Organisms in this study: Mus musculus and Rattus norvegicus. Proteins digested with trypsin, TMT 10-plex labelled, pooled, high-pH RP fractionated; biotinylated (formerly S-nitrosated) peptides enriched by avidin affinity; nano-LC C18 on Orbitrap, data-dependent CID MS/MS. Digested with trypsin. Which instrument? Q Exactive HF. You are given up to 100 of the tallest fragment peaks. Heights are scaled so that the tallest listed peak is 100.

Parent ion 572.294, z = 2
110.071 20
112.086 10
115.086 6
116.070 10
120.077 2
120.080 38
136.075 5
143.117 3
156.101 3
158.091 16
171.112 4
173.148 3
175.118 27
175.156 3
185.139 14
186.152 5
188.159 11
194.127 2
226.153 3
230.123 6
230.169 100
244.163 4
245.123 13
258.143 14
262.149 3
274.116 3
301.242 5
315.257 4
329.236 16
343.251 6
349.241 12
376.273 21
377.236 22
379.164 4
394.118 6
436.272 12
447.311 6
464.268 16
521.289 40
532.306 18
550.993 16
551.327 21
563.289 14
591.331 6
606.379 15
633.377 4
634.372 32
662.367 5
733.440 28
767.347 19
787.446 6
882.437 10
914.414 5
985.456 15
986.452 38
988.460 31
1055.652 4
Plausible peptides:
  [+229.1629]-FSGIVC[+45.9877]SR (prob. 0.99)
Formula: C46[13C]4H83N12[15N]O13S2
Monoisotopic mass: 1142.5779 Da
Intensity explained: 57%
Bonds covered: 7 of 7
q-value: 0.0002
Protein match: Acetoacetyl-CoA synthetase (Aacs, Q9JMI1)
Location: 68-75
Order taken from the database: none
Peak assignments: tag ion 230.17, b3 521.29, imm. F 120.08, b4 634.37, b5 733.44, y1 175.12, b1 377.24, y7 767.35, b2 464.27, y1-NH3 158.09, a4 606.38, prec-H2O++ 563.29, int SGI 258.14, y2-NH3 245.12, a1 349.24, a2 436.27, b6 882.44, imm. R-NH3 112.09, y3-NH3 394.12, y2 262.15